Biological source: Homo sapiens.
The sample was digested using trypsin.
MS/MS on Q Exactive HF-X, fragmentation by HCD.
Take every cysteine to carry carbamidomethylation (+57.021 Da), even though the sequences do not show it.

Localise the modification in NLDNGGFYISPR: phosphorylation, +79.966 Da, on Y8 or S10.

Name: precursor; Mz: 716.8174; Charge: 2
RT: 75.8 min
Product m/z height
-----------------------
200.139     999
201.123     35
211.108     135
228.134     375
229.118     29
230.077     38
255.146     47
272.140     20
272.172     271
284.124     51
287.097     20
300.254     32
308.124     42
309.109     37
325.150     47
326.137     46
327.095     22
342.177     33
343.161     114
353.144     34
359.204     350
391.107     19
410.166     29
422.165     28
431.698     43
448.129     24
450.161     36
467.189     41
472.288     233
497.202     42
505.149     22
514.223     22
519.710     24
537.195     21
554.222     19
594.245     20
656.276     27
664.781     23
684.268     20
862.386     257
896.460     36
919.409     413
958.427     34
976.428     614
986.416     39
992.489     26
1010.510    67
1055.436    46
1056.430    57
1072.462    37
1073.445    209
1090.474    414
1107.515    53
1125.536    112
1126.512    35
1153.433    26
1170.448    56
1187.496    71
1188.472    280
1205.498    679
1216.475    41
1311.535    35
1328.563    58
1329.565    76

The site turns out to be Y8: NLDNGGFY[Phospho]ISPR. y_3 at 359.204 and y_4 at 472.288: consistent with Y8, not with S10.

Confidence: 99%
What each peak is:
200.139 → a_2
1205.498 → y_10
976.428 → y_8
1090.474 → y_9
919.409 → y_7
228.134 → b_2
359.204 → y_3
1188.472 → y_10-NH3
272.172 → y_2
862.386 → y_6
472.288 → y_4
1073.445 → y_9-NH3
211.108 → b_2-NH3
343.161 → b_3
1187.496 → y_10-H2O
255.146 → y_2-NH3
325.150 → b_3-H2O
326.137 → b_3-NH3
431.698 → y_6++
497.202 → b_5-NH3
230.077 → int DN
1072.462 → y_9-H2O
201.123 → int IS
958.427 → y_8-H2O
342.177 → y_3-NH3
229.118 → int LD
448.129 → int GFY[Phospho]
514.223 → b_5
505.149 → int GGFY[Phospho]
287.097 → int DNG
594.245 → y_10-H2O++
554.222 → b_6-NH3
391.107 → int FY[Phospho]